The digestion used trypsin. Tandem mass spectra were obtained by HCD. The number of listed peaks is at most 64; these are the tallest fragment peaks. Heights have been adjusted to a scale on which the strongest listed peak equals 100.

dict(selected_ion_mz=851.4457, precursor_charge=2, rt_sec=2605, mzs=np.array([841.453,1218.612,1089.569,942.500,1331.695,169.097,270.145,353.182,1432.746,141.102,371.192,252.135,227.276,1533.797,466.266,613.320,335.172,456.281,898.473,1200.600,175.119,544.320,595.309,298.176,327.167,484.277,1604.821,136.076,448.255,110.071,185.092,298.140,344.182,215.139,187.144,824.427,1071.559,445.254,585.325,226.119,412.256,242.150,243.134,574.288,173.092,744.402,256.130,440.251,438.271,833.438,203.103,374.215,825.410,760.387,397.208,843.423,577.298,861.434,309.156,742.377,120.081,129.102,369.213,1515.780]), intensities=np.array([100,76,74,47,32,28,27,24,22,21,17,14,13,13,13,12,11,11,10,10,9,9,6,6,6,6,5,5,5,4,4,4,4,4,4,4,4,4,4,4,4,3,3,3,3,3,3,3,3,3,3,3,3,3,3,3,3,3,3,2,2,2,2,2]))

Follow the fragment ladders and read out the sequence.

The 2+ precursor at m/z 851.4457 corresponds to a neutral mass of 1700.877 Da.

Start at 19.018 (water plus a proton) and follow the y series from the C-terminus:
y1 175.119: +156.101 = R
y3 374.215: +199.096 = a mass that would fit A + Q
y4 445.254: +71.039 = A
y5 544.320: +99.066 = V
y7 744.402: +200.082 = a mass that would fit A + E
y8 841.453: +97.051 = P
y9 942.500: +101.047 = T
y10 1089.569: +147.069 = F
y11 1218.612: +129.043 = E
y12 1331.695: +113.083 = L/I
y13 1432.746: +101.051 = T
y14 1533.797: +101.051 = T
y15 1604.821: +71.024 = A
Remaining mass between the last y ion and MH+: 97.06 = P

For the b series, read from the N-terminus and start from a proton (1.007):
b2 169.097: +168.090 = a mass that would fit A + P
b3 270.145: +101.048 = T
b4 371.192: +101.047 = T
b5 484.277: +113.085 = L/I
b6 613.320: +129.043 = E
b7 760.387: +147.067 = F
b8 861.434: +101.047 = T

The steps fix PATTLEFTP(200.082 Da)VA(199.096 Da)R, where a mass stands for residues that they leave open. Leu and Ile weigh the same, so both are written L.

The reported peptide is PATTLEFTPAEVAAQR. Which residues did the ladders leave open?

The gap of 200.082 is AE, calculated 200.080.
The gap of 199.096 is AQ, calculated 199.096.
Calculated mass 1700.873 Da; observed 1700.877 Da.

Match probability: 0.99
Explained peaks: 120.081 -> Imm-F, 141.102 -> a2+, 169.097 -> b2+, 173.092 -> int AT, 175.119 -> y1+, 185.092 -> int TT-H2O, 187.144 -> int TL-CO, 203.103 -> int TT, 215.139 -> int TL, 242.150 -> a3+, 243.134 -> int LE, 252.135 -> b3-H2O+, 270.145 -> b3+, 298.140 -> int PAE, 344.182 -> int TLE, 353.182 -> b4-H2O+, 371.192 -> b4+, 374.215 -> y3+, 397.208 -> int PAEV, 445.254 -> y4+, 456.281 -> a5+, 466.266 -> b5-H2O+, 484.277 -> b5+, 544.320 -> y5+, 585.325 -> a6+, 595.309 -> b6-H2O+, 613.320 -> b6+, 742.377 -> b7-H2O+, 744.402 -> y7+, 760.387 -> b7+, 824.427 -> y8-NH3+, 833.438 -> a8+, 841.453 -> y8+, 843.423 -> b8-H2O+, 861.434 -> b8+, 942.500 -> y9+, 1071.559 -> y10-H2O+, 1089.569 -> y10+, 1200.600 -> y11-H2O+, 1218.612 -> y11+, 1331.695 -> y12+, 1432.746 -> y13+, 1515.780 -> y14-H2O+, 1533.797 -> y14+, 1604.821 -> y15+